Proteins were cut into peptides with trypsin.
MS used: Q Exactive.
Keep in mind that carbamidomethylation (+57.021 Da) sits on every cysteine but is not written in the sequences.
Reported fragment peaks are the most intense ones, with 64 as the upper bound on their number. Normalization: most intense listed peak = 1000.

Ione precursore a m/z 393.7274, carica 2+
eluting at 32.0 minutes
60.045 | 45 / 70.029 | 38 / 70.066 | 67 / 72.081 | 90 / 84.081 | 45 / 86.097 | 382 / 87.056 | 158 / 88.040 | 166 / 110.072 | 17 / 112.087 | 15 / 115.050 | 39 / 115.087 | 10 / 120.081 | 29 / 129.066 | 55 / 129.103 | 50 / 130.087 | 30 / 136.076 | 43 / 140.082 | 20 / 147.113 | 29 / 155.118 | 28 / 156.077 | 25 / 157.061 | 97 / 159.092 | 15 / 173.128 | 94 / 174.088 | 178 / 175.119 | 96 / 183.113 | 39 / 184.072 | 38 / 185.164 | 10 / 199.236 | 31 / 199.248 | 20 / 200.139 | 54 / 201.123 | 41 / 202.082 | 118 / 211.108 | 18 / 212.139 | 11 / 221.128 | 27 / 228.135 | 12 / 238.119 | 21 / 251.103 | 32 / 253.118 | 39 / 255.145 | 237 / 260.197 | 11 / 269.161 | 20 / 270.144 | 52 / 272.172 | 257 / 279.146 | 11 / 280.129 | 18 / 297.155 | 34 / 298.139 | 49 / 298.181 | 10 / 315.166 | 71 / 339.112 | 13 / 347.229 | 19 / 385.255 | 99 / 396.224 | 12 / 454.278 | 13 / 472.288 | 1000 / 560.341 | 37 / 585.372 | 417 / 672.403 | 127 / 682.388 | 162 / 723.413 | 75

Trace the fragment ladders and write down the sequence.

The precursor's neutral mass is 785.440 Da, given m/z 393.7274 and charge 2+.

Take water plus a proton (19.018) as the start and read the y series from the C-terminus:
y1 175.119: +156.101 = R
y2 272.172: +97.053 = P
y3 385.255: +113.083 = L/I
y4 472.288: +87.033 = S
y5 585.372: +113.084 = L/I
y6 672.403: +87.031 = S
Last y -> MH+ (whole peptide): 114.04 = N

The b ladder begins at 1.007 (a proton) and is read from the N-terminus:
b2 202.082: +201.075 = possibly N + S (order not shown)
b3 315.166: +113.084 = L/I

Matched peptide: NSLSIPR. Calculated mass: 785.440 Da. Telling L from I takes more than these masses.

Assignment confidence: 99%
Explained peaks:
472.288	y4
585.372	y5
86.097	imm(L/I)
272.172	y2
255.145	y2-NH3
174.088	a2
87.056	a1
672.403	y6
202.082	b2
385.255	y3
175.119	y1
173.128	SL-CO internal
315.166	b3
70.066	imm(P)
298.139	b3-NH3
60.045	imm(S)
201.123	SL internal
183.113	SL-H2O internal
184.072	b2-H2O
297.155	b3-H2O
112.087	imm(R-NH3)
454.278	y4-H2O
228.135	y4-NH3++